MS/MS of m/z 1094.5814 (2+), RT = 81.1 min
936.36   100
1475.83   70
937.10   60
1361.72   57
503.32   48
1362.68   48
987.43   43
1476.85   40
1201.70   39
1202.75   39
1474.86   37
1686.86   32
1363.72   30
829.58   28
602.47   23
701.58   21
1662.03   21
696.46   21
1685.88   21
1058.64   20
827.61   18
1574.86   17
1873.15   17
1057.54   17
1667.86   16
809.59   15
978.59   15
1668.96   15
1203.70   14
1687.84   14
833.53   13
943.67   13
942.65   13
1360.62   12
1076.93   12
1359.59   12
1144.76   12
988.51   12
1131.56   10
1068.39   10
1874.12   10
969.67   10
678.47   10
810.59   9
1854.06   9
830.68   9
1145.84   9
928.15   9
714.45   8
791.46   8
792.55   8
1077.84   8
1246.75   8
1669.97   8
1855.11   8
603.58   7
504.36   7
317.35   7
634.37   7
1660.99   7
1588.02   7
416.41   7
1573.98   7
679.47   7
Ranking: {"DTTPLSVLC(+57.02)GSDIQVVSVGIK": "very strong"}
Modifications: carbamidomethylation on C9 | Formula: C94H162N24O33S | Theoretical neutral mass: 2187.1457 Da | Error: +1.2 ppm | Intensity explained: 58% | Bond coverage: 15 of 20 | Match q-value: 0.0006 | Precursor neutral mass: 2187.148 Da | Order not fixed by the main ion series: D1-T3, P4-L5, G19-K21
Peak assignments: 317.35: y3, 416.41: y4, 503.32: y5, 602.47: y6, 701.58: y7, 829.58: y8, 942.65: y9, 1057.54: y10, 1144.76: y11, 1201.70: y12, 1361.72: y13, 1474.86: y14, 1573.98: y15, 1660.99: y16, 936.36: y18++, 714.45: b7, 827.61: b8, 987.43: b9, 1131.56: b11, 1246.75: b12, 1359.59: b13, 1685.88: b16, 696.46: b7-H2O, 809.59: b8-H2O, 1667.86: b16-H2O, 1854.06: y18-NH3 or b18-H2O, 504.36: y5 isotope, 603.58: y6 isotope, 810.59: b8-H2O isotope, 830.68: y8 isotope, 988.51: b9 isotope, 1145.84: y11 isotope, 1360.62: b13 isotope, 1362.68: y13 isotope, 1668.96: b16-H2O isotope

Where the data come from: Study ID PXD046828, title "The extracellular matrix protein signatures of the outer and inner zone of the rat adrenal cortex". This sample is of Rattus norvegicus origin. The study compares the extracellular matrix proteome of the outer fraction (capsule, subcapsular cells and zona glomerulosa) and the inner fraction (zona fasciculata/reticularis) of the rat adrenal cortex after decellularization. Samples from male and female rats (three pooled samples per sex and fraction, five animals each) were also compared by sex using label-free quantification. Sample details: strain: Sprague-Dawley; extract: decellularized extracellular matrix; sex: female. Protein digestion was performed with trypsin. MS/MS on LTQ Orbitrap Velos, fragmentation by CID. Fragment m/z values are accurate only to about 0.5.